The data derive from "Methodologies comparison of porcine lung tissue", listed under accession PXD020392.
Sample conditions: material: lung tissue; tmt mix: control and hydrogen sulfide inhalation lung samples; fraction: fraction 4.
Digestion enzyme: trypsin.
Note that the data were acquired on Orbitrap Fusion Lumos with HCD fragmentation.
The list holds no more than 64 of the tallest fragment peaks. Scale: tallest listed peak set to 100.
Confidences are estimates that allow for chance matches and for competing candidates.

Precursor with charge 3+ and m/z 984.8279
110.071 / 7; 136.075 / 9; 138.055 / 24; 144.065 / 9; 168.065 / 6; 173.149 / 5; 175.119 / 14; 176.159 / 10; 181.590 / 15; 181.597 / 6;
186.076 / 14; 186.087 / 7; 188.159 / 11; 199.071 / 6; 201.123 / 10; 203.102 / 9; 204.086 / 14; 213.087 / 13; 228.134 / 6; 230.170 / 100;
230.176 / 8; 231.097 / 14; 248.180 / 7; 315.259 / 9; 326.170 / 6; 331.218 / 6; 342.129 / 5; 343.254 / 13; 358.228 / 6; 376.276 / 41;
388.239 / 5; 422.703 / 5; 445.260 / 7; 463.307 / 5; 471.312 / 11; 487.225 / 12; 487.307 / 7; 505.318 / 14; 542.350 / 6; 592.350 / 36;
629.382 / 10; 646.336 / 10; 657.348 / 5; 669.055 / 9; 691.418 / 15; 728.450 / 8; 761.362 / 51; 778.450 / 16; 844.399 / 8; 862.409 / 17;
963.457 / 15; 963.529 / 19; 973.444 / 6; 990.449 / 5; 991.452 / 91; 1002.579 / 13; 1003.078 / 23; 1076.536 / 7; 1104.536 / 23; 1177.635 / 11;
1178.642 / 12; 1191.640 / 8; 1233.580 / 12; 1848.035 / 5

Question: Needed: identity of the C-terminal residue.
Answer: K (lysine).

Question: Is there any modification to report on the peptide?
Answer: Yes, it carries a TMT 6/10/11-plex tag on the N-terminus and a TMT 6/10/11-plex tag on K23.

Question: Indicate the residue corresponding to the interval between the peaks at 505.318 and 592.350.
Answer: The spacing of 87.032 matches serine (S), whose residue mass is 87.032.

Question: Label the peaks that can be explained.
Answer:
186.087 → int AN
203.102 → int TE-CO
213.087 → int TE-H2O
228.134 → int NL
230.170 → whole tag
231.097 → int TE
331.218 → b1
376.276 → y1
445.260 → b2
487.307 → y2-H2O
505.318 → y2
592.350 → y3
646.336 → b4
691.418 → y4
761.362 → b5
778.450 → y5
844.399 → b6-H2O
862.409 → b6
963.457 → a7
963.529 → y7
973.444 → b7-H2O
991.452 → b7
1076.536 → a8
1104.536 → b8
1191.640 → y9
1233.580 → b9

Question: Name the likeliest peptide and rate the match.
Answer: [TMT6plex]-TNSNDTELETEANLDIGQSVSEK[TMT6plex]
Probability: 99%

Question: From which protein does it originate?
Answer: Telomeric repeat-binding factor (A0A8D1SXD5), residues 276 to 298; the same sequence is also encoded elsewhere (other genes: 15).